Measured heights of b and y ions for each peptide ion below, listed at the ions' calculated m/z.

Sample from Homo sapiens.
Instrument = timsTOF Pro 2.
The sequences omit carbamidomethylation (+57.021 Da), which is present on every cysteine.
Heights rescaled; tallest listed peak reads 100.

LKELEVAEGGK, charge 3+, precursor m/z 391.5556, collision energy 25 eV
390.20	62	y4
461.24	100	y5
484.31	46	b4
560.30	86	y6
613.36	74	b5
689.35	59	y7
712.42	63	b6

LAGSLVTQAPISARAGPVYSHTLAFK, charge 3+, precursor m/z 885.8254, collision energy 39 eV
329.18	69	b4
442.27	60	b5
478.30	68	y4
770.44	89	b8
802.93	7	y15(2+)
841.48	89	b9
859.47	86	y16(2+)
908.00	36	y17(2+)
943.52	71	y18(2+)
1007.55	76	y19(2+)
1058.07	69	y20(2+)
1107.61	100	y21(2+)
1162.63	99	y10

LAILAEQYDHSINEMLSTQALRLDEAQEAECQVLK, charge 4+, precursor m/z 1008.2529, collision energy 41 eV
260.20	66	y2
298.21	45	b3
411.30	47	b4
487.32	54	y4
552.77	77	y9(2+)
611.38	45	b6
647.35	46	y5
734.88	55	b13(2+)
739.43	44	b7
776.40	54	y6
799.40	60	b14(2+)
847.43	45	y7
864.92	100	b15(2+)
902.50	88	b8
921.46	96	b16(2+)
936.98	15	y16(2+)
976.48	81	y8
1001.01	37	y17(2+)
1015.50	47	b18(2+)
1017.53	42	b9
1051.53	35	y18(2+)
1079.53	6	b19(2+)
1095.05	88	y19(2+)
1104.54	43	y9
1115.05	85	b20(2+)
1151.59	50	y20(2+)
1154.58	12	b10
1175.57	63	y10
1241.62	38	b11
1249.64	80	b22(2+)
1281.63	65	y22(2+)
1306.18	70	b23(2+)
1354.70	24	b12
1463.73	24	b26(2+)

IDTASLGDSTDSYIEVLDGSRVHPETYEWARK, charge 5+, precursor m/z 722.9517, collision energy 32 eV
330.17	39	b3
401.20	36	b4
477.25	57	y7(2+)
488.24	37	b5
560.33	23	y4
590.29	69	y9(2+)
601.32	33	b6
689.37	42	y5
773.37	41	b8
786.41	27	y12(2+)
852.44	15	y6
858.43	43	y14(2+)
860.40	37	b9
915.95	54	y15(2+)
953.48	13	y7
972.49	9	y16(2+)
1022.02	100	y17(2+)
1082.53	9	y8
1086.55	66	y18(2+)
1143.09	20	y19(2+)
1163.51	53	b12
1179.58	23	y9
1268.14	27	y21(2+)
1325.65	29	y22(2+)
1326.57	32	b13

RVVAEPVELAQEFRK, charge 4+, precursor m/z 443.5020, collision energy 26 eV
389.71	34	y6(2+)
426.28	88	b4
450.28	22	y3
555.32	98	b5
579.32	61	y4
652.38	52	b6
707.38	63	y5
778.42	100	y6
880.49	44	b8
891.50	36	y7
1020.55	46	y8

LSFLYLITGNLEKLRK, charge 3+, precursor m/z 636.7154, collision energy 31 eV
348.19	70	b3
461.28	70	b4
529.82	70	y9(2+)
544.39	33	y4
586.36	100	y10(2+)
624.34	59	b5
642.90	68	y11(2+)
724.44	70	y12(2+)
780.98	53	y13(2+)
854.51	66	y14(2+)
898.03	59	y15(2+)
900.56	39	y7
957.58	37	y8
1058.63	28	y9

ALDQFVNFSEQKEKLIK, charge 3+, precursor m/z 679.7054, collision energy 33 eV
373.28	52	y3
575.28	31	b5
625.36	91	y10(2+)
682.38	97	y11(2+)
731.92	83	y12(2+)
805.45	100	y13(2+)
869.48	83	y14(2+)
886.57	18	y7
926.99	62	y15(2+)
1015.61	77	y8
1102.65	25	y9
1249.72	43	y10
1363.76	58	y11